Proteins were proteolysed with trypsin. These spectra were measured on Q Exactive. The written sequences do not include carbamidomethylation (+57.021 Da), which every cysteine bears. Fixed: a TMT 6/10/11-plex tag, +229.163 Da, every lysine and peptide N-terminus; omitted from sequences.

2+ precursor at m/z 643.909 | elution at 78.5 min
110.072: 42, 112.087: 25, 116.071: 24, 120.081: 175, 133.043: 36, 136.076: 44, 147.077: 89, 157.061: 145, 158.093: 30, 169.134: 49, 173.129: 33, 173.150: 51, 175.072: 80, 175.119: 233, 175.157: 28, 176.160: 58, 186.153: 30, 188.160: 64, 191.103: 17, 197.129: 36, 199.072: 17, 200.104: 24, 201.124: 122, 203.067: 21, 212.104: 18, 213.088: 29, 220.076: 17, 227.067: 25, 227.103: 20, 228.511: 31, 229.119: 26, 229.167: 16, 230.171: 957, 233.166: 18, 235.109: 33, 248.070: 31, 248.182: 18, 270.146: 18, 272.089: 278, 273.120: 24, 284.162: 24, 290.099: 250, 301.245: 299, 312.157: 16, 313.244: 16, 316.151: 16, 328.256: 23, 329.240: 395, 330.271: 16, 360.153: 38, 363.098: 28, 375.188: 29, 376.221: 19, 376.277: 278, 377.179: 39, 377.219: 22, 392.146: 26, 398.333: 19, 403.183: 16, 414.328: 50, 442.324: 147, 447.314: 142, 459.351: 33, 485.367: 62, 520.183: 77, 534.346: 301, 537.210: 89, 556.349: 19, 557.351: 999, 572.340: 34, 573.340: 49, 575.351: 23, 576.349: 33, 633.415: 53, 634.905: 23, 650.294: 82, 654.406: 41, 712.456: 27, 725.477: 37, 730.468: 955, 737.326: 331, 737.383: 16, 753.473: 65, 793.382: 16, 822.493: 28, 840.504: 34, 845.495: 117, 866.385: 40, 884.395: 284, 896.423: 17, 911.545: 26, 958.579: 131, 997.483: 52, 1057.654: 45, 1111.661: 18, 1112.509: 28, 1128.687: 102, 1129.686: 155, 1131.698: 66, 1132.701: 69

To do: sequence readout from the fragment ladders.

The neutral mass is 1285.803 Da for the 2+ precursor at m/z 643.909.

y series, C-terminal residue first, counted from water plus a proton (19.018):
y1 376.277: +357.259 = K(+229.16)
y2 447.314: +71.037 = A
y3 534.346: +87.032 = S
y4 633.415: +99.069 = V
y5 730.468: +97.053 = P
y6 845.495: +115.027 = D
y7 958.579: +113.084 = L/I
Subtracting the last y ion from MH+: 328.23 = V with the terminal +229.16

b series (read from the N-terminus; start 1.007, a proton):
b1 329.240: +328.233 = V with the terminal +229.16
b2 442.324: +113.084 = L/I
b3 557.351: +115.027 = D
b4 654.406: +97.055 = P
b5 753.473: +99.067 = V
b6 840.504: +87.031 = S
b7 911.545: +71.041 = A
MH+ less water exceeds the last b ion by 357.26, corresponding to K(+229.16)

Assigned peptide VLDPVSAK, theoretical mass 1285.801 Da. The steps do not tell L from I, so the letters chosen there are not shown by the ladders.

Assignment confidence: confident
Fragment assignments:
557.351: b3
230.171: cleaved tag
730.468: y5
329.240: b1
534.346: y3
301.245: a1
376.277: y1
442.324: b2
447.314: y2
958.579: y7
201.124: int(LD-CO)
845.495: y6
753.473: b5
633.415: y4
414.328: a2
169.134: int(PV-CO)
654.406: b4
725.477: a5
197.129: int(PV)
840.504: b6
213.088: int(DP)
822.493: b6-H2O
712.456: y5-H2O
229.119: int(LD)
911.545: b7
284.162: int(PVS)
634.905: precursor-H2O^2
312.157: int(DPV)